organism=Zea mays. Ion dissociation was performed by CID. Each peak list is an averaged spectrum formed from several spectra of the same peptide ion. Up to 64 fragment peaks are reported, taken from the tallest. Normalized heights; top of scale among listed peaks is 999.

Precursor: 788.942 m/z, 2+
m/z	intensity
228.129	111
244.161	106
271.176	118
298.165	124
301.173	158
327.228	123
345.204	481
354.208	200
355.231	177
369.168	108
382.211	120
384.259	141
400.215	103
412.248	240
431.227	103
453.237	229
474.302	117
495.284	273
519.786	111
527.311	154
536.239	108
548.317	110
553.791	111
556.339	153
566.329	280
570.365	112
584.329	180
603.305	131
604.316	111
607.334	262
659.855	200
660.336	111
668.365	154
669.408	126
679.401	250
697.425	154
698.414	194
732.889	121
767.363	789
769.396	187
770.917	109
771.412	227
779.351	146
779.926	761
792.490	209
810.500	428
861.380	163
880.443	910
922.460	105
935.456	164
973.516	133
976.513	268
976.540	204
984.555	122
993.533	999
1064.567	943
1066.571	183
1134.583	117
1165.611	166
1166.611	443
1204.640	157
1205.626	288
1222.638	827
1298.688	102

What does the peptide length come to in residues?
15 residues.

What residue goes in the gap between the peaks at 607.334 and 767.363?
Gap 160.029: cysteine (C) with carbamidomethylation, residue mass 160.031.

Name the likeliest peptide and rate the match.
* IGALGTALLC(+57.02)YVTPK [0.99]

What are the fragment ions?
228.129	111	?
244.161	106	y2
271.176	118	?
298.165	124	?
301.173	158	?
327.228	123	a4
345.204	481	y3
354.208	200	?
355.231	177	b4
369.168	108	?
382.211	120	?
384.259	141	a5
400.215	103	?
412.248	240	b5
431.227	103	?
453.237	229	?
474.302	117	?
495.284	273	b6-H2O
519.786	111	?
527.311	154	?
536.239	108	int(LC(+57.02)YV)
548.317	110	?
553.791	111	?
556.339	153	a7
566.329	280	b7-H2O
570.365	112	?
584.329	180	b7
603.305	131	y11-NH3++
604.316	111	?
607.334	262	y5
659.855	200	y12-NH3++
660.336	111	?
668.365	154	y12++
669.408	126	?
679.401	250	b8-H2O
697.425	154	b8
698.414	194	?
732.889	121	?
767.363	789	y6
769.396	187	?
770.917	109	?
771.412	227	?
779.351	146	?
779.926	761	p-H2O++
792.490	209	b9-H2O
810.500	428	b9
861.380	163	?
880.443	910	y7
922.460	105	?
935.456	164	?
973.516	133	?
976.513	268	y8-NH3
976.540	204	?
984.555	122	?
993.533	999	y8
1064.567	943	y9
1066.571	183	?
1134.583	117	?
1165.611	166	y10
1166.611	443	?
1204.640	157	y11-H2O
1205.626	288	y11-NH3
1222.638	827	y11
1298.688	102	?

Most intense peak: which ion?
Ion y8 is the peak at m/z 993.533: the last 8 residues (LLCYVTPK), charge 1+.